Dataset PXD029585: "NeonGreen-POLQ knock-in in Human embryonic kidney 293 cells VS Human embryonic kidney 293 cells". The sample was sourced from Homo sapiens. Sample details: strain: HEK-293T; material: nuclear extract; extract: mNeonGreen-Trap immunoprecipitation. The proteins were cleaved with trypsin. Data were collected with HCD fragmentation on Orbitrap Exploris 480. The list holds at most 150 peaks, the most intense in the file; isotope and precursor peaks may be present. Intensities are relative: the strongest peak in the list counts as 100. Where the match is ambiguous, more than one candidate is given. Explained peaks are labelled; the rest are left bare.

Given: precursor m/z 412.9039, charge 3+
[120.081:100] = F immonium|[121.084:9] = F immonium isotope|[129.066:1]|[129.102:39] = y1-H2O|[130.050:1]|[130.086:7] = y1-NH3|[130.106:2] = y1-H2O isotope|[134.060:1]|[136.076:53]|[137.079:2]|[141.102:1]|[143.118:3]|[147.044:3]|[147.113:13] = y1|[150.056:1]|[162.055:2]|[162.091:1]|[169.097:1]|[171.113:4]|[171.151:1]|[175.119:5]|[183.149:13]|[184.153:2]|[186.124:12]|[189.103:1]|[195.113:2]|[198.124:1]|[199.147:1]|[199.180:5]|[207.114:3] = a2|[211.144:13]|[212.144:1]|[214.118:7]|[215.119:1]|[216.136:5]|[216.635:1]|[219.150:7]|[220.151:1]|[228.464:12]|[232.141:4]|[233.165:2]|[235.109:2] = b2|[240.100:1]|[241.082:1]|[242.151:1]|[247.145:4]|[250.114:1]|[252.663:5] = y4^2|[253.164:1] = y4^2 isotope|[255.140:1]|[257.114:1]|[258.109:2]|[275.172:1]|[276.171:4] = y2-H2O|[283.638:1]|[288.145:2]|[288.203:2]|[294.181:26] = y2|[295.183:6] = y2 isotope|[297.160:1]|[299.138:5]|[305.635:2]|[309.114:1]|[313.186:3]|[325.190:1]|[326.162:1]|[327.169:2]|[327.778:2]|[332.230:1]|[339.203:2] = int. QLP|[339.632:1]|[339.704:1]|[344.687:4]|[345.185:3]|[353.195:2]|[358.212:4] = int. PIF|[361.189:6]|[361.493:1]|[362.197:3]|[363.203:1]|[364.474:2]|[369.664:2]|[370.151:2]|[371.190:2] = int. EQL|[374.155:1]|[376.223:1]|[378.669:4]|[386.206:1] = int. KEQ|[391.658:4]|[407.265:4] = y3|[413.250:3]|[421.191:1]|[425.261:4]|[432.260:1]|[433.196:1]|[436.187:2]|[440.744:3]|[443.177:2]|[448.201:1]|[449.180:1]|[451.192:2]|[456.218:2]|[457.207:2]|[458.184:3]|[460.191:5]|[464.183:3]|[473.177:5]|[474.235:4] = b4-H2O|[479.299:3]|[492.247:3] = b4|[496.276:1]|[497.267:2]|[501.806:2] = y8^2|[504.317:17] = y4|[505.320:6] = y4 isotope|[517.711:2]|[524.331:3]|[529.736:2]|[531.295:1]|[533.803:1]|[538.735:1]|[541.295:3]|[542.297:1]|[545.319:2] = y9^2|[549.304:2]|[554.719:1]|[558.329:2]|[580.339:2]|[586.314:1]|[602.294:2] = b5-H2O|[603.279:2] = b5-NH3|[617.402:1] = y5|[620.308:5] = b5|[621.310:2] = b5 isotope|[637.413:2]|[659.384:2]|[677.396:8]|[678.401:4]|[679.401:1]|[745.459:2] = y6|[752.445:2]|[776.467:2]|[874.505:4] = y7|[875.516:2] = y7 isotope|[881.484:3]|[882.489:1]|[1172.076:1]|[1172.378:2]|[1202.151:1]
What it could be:
#1 FSKEQLPIFK - confident, 99%
Modified residues: none; Theoretical neutral mass: 1235.6914 Da; Explained intensity: 45%; Bonds covered: 9 of 9; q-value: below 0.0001
Probably mixed in: FVNVVPTFGKK, 3+, precursor 412.58. Ions: b2 247.145, y3 332.230, b3 361.189, y4 479.299, y6 677.396, y7 776.467